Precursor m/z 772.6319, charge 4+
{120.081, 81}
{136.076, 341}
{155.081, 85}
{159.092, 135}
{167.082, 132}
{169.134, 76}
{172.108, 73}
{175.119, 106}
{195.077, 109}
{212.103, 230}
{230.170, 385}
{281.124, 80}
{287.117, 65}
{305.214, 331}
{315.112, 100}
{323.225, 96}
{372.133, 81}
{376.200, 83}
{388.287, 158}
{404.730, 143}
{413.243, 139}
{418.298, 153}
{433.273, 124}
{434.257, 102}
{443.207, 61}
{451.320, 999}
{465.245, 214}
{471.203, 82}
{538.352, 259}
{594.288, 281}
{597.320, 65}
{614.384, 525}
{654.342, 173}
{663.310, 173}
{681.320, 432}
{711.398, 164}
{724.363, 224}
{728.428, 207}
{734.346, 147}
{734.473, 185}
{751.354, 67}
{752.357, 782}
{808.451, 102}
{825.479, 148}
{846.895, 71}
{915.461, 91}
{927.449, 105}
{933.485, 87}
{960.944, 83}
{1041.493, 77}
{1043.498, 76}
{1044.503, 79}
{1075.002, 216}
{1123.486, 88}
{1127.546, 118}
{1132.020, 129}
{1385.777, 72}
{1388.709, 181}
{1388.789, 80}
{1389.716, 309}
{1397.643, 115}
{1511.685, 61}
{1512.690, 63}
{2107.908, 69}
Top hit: (+304.21)-C(+57.02)ESAPGC(+57.02)GVWQRPMIDNPNYK(+304.21)
Conf.: 0.99
Calculated mass: 3086.5022 Da
Precursor error: -1.2 ppm
Cleavages seen: 13 of 20
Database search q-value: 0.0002
From protein: Calnexin (Canx, P35564)
Protein positions: 361-381
Measured neutral mass: 3086.498 Da
Stretches of unproven order: P5-G8, W10-R12, P13-M14, I15-D16
Annotation:
- Imm-Y, 136.076
- PG internal, 155.081
- Imm-W, 159.092
- NP internal, 212.103
- intact tag, 305.214
- PGC(+57.02) internal, 315.112
- PGC(+57.02)G internal, 372.133
- y(4)-NH3²⁺, 404.730
- y(4)²⁺, 413.243
- y(1), 451.320
- b(1), 465.245
- PGC(+57.02)GV internal, 471.203
- b(2), 594.288
- y(2), 614.384
- b(3)-H2O, 663.310
- b(3), 681.320
- y(3)-NH3, 711.398
- a(4), 724.363
- y(3), 728.428
- b(4)-H2O, 734.346
- b(4), 752.357
- y(4)-NH3, 808.451
- y(4), 825.479
- b(12)²⁺, 846.895
- y(12)²⁺, 933.485
- b(14)²⁺, 960.944
- b(16)²⁺, 1075.002
- b(8), 1123.486
- b(17)²⁺, 1132.020

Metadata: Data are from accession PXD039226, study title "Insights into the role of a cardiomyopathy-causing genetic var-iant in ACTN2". Sampled organism(s): Mus musculus. Recorded for this sample: strain: C57BL/6J; material: embryonic heart ventricle; time: embryonic day 15.5; multiplexed genotypes: wild type and homozygous Actn2 p.Met228Thr (6 each). The protein sample was treated with trypsin for digestion. Measured on Q Exactive HF.